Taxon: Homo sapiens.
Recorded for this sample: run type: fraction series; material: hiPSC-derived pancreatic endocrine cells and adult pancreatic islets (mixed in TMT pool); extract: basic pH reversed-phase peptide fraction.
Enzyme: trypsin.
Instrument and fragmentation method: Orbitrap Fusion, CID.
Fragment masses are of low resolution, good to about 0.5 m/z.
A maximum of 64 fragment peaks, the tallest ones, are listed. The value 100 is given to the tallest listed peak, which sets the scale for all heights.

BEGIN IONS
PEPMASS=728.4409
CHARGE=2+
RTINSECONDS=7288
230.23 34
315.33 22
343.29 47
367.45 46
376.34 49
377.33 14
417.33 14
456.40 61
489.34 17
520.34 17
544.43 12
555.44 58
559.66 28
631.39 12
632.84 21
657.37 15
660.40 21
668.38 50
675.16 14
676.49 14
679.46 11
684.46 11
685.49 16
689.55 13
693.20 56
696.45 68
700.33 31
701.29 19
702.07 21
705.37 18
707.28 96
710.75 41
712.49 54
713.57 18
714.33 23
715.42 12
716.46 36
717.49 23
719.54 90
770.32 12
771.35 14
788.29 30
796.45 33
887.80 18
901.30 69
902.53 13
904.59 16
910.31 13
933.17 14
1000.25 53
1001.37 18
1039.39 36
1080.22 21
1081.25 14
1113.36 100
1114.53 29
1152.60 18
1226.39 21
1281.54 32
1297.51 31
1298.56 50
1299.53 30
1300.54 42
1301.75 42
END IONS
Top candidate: (tmt)-ILVLQNELER (99%)
Mods: a TMT 6/10/11-plex tag on the N-terminus
Molecular formula: C62[13C]4H115N16[15N]O19
Theoretical neutral mass: 1454.8660 Da
Error: +0.9 ppm
Explained intensity: 40%
Cleavages seen: 9 of 9
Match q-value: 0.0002
Protein's organism: Homo sapiens
Order not fixed by the main ion series: none
Fragment matches:
417.33  y3+
660.40  y5+
788.29  y6+
901.30  y7+
1000.25  y8+
1113.36  y9+
343.29  b1+
456.40  b2+
555.44  b3+
668.38  b4+
796.45  b5+
910.31  b6+
1039.39  b7+
1152.60  b8+
1281.54  b9+
770.32  y6-H2O+
315.33  a1+
719.54  precursor-H2O++
1001.37  y8+ isotope
1114.53  y9+ isotope